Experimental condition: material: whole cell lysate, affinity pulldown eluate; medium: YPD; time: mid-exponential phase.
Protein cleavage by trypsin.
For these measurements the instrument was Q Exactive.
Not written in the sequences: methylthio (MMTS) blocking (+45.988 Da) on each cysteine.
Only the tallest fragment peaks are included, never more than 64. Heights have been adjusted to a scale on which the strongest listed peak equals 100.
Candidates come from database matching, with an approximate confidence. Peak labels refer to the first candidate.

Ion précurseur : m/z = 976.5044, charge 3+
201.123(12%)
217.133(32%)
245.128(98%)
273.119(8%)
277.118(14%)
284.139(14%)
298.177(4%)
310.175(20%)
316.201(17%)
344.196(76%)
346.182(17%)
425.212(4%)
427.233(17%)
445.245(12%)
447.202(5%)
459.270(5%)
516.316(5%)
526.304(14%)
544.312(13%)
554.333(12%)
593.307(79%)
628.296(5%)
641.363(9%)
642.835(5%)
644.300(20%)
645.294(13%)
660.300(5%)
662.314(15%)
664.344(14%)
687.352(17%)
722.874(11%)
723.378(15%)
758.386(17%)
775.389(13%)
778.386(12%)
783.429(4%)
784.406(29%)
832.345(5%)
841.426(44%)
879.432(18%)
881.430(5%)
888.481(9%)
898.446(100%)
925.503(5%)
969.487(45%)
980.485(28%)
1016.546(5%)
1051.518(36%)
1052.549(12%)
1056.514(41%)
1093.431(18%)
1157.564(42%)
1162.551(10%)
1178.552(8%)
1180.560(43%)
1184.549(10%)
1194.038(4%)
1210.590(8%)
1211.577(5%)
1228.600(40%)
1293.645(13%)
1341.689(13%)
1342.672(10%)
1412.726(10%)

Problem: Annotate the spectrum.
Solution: {"internal-IS": 201.123, "internal-SNA": 273.119, "b(2)": 277.118, "y(3)": 346.182, "y(4)": 459.270, "b(6)-H2O": 644.300, "b(6)-NH3": 645.294, "b(6)": 662.314, "y(6)": 687.352, "b(7)": 775.389, "y(7)": 784.406, "y(8)": 841.426, "y(9)-NH3": 881.430, "b(8)": 888.481, "y(9)": 898.446, "y(10)": 969.487, "b(9)": 1016.546, "y(11)": 1056.514, "y(12)": 1157.564, "y(13)-H2O": 1210.590, "y(13)-NH3": 1211.577, "y(13)": 1228.600, "y(14)": 1341.689, "y(15)": 1412.726}

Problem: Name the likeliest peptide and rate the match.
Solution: EFISNALLQQSAAAAAIATSAGGPNNLGNR (99%)

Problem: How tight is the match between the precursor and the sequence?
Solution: The mass error is +0.6 ppm, as the calculated m/z is 976.5038.

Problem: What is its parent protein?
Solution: RNA-binding protein MRN1 (MRN1, Q08925), residues 402 to 431.

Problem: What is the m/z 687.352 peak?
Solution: m/z 687.352 represents y(6), namely the last 6 residues (NNLGNR), charge 1+.

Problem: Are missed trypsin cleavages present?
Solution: No.